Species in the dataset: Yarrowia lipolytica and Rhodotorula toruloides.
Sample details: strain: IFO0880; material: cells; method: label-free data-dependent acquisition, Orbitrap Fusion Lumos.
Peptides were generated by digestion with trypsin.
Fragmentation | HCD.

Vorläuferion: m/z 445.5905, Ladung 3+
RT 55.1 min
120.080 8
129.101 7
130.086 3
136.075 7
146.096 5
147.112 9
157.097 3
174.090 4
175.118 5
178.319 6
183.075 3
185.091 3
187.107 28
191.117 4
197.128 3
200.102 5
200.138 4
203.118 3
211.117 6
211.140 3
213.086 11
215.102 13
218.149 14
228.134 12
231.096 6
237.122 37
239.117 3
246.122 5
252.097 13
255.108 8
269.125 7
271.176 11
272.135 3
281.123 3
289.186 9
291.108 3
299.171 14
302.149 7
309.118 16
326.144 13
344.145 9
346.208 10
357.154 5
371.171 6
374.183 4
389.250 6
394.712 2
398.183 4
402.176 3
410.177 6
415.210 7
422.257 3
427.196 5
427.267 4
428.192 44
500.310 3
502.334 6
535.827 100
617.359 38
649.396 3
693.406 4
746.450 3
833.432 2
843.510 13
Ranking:
* TYARPPFILTR [very high]
Mods: none
Molecular formula: C63H99N17O15
Monoisotopic mass: 1333.7507 Da
Precursor mass error: -0.7 ppm
Bonds covered: 9 of 10
Precursor neutral mass: 1333.750 Da
Peptide ends: one end was not made by the enzyme
Ion assignments: 120.080 = F immonium; 136.075 = Y immonium; 175.118 = y1; 237.122 = a2; 389.250 = y3; 422.257 = y7++; 500.310 = y8++; 502.334 = y4; 535.827 = y9++; 617.359 = y10++; 649.396 = y5; 746.450 = y6; 833.432 = b7; 843.510 = y7